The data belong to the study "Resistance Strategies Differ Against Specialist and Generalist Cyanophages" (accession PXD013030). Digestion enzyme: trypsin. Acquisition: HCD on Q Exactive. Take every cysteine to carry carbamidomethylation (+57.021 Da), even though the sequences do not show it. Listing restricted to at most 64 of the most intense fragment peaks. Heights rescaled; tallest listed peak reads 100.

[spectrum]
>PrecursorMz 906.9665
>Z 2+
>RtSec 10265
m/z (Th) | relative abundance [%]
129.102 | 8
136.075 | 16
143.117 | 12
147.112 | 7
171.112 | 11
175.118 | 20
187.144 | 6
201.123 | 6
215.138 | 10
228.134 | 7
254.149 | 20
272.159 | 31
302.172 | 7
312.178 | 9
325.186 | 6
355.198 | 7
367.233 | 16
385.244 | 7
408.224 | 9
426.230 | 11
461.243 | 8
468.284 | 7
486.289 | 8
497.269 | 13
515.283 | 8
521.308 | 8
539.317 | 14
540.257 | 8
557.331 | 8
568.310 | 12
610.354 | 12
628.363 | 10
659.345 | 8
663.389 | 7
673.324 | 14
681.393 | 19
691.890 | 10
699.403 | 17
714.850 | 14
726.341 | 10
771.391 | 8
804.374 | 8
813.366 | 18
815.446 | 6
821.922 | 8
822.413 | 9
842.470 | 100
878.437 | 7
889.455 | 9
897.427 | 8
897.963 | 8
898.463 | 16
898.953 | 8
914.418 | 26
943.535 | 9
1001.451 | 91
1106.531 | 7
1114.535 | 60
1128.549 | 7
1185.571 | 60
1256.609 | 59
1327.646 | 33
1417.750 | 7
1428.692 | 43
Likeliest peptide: GITITAAAISTSWNNHR - 99%
Modified residues: none
Chemical formula: C78H125N25O25
Precursor error: -5.2 ppm
Bond coverage: 14 of 16
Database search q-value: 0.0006
Order not shown by the fragments: G1-I2
Ion assignments:
175.12  y1
312.18  y2
540.26  y4
726.34  y5
813.37  y6
914.42  y7
1001.45  y8
1114.54  y9
1185.57  y10
1256.61  y11
1327.65  y12
1428.69  y13
714.85  y13^2+
771.39  y14^2+
821.92  y15^2+
171.11  b2
272.16  b3
385.24  b4
486.29  b5
557.33  b6
628.36  b7
699.40  b8
254.15  b3-18
367.23  b4-18
468.28  b5-18
539.32  b6-18
610.35  b7-18
681.39  b8-18
143.12  a2
897.96  p-18^2+
187.14  internal-IT-28
201.12  internal-IS
215.14  internal-IT
302.17  internal-IST
898.46  p-18^2+ isotope